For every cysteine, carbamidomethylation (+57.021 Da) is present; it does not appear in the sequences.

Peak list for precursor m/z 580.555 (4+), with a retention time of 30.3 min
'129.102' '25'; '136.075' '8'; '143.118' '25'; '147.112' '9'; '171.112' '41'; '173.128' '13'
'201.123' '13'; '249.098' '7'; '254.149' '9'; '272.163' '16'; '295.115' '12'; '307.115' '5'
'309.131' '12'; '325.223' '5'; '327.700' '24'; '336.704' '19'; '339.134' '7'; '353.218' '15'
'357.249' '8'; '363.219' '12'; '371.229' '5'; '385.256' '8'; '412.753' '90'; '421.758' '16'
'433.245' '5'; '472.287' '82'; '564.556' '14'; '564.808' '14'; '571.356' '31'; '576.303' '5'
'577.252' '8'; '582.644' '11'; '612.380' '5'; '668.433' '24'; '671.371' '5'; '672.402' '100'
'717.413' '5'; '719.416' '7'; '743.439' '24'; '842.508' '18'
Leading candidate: [Gln->pyro-Glu]-QHEM[Oxidation]KTQAAELQEKPLTPLK
Est. probability: 0.90
Elemental formula: C101H167N27O33S
Calculated mass: 2318.1940 Da
Backbone bonds with an ion: 6 of 19
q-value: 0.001
Species: Saccharomyces cerevisiae
Order taken from the database: Q1-H2, E3-Q7, A8-E10, L11-K14, P15-T17, P18-L19
Fragment assignments: 129.102 = y1-H2O | 147.112 = y1 | 249.098 = b2 | 357.249 = y3 | 564.556 = parent-CH4SO++++ | 564.808 = parent-CH4SO++++ M+1 | 576.303 = parent-NH3++++ | 577.252 = b10++ | 668.433 = y6 | 719.416 = y13++

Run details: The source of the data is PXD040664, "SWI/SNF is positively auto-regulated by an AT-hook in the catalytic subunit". Sample organism: Saccharomyces cerevisiae. Recorded for this sample: material: purified SWI/SNF complex bound to nucleosomes; treatment: BS3 crosslinking; dose: 115 uM BS3; time: 2 h crosslinking. The peptides result from digestion with trypsin. Acquisition details: instrument LTQ Orbitrap Elite, fragmentation HCD.